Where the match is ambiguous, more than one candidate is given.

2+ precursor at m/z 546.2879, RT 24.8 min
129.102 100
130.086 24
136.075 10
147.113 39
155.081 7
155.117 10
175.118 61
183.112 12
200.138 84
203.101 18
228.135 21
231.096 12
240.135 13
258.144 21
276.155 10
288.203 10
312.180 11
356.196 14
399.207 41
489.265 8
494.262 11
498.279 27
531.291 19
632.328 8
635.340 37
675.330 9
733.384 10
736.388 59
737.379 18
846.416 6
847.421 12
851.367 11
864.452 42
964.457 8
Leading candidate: NLQTHVSHR
Confidence in the match: secure, 99%
Not ruled out: none
Modifications: none | Calculated monoisotopic mass: 1090.5632 Da | Mass error: -1.8 ppm | Bond coverage: 8 of 8 | Protein match: Peroxisomal acyl-coenzyme A oxidase 1 (Acox1, P07872) | Residues: 501-509 | Taxon: Rattus norvegicus | Neutral mass: 1090.561 Da | Order not fixed by the main ion series: none
Interpreted peaks: y1 = 175.12; a2 = 200.14; b2 = 228.14; y2 = 312.18; b3 = 356.20; y3 = 399.21; y8++ = 489.27; y4 = 498.28; y5 = 635.34; y6 = 736.39; y7-NH3 = 847.42; y7 = 864.45

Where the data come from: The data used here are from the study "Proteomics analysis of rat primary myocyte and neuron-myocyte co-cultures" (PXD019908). Organism(s): Rattus norvegicus. The sample was digested using trypsin. These spectra were measured on Q Exactive.